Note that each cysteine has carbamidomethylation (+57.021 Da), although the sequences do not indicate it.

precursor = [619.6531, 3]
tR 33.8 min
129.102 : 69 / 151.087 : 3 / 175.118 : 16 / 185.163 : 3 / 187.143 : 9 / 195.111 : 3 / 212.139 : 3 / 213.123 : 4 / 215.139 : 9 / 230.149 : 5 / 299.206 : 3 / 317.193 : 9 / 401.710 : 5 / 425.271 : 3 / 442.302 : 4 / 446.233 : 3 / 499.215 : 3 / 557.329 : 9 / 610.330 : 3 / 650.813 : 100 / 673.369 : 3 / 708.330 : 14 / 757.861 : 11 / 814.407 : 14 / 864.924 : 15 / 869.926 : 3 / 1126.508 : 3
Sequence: KTLVDPNATDEAREAAR, very high
Molecular formula: C76H129N25O29
Calculated mass: 1855.9388 Da
Precursor error: -0.7 ppm
Backbone bonds with an ion: 10 of 16
Annotation: 175.118 (y1), 187.143 (internal TL-28), 212.139 (b2-18), 213.123 (b2-17), 215.139 (internal TL), 230.149 (b2), 317.193 (y3), 401.710 (y7^2), 425.271 (b4-17), 442.302 (b4), 446.233 (y4), 499.215 (internal PNATD), 557.329 (b5), 650.813 (y12^2), 673.369 (y6), 708.330 (y13^2), 757.861 (y14^2), 814.407 (y15^2), 864.924 (y16^2)

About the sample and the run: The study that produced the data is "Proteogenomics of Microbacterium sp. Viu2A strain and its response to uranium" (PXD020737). Organism: Microbacterium sp. Proteins separated briefly by SDS-PAGE, excised as polyacrylamide bands, trypsin-digested; peptides analysed by nanoLC-MS/MS on a Q Exactive HF with a 180-min gradient. Sample details: strain: Viu2A. Proteins were digested with trypsin. Spectrometer: Q Exactive HF.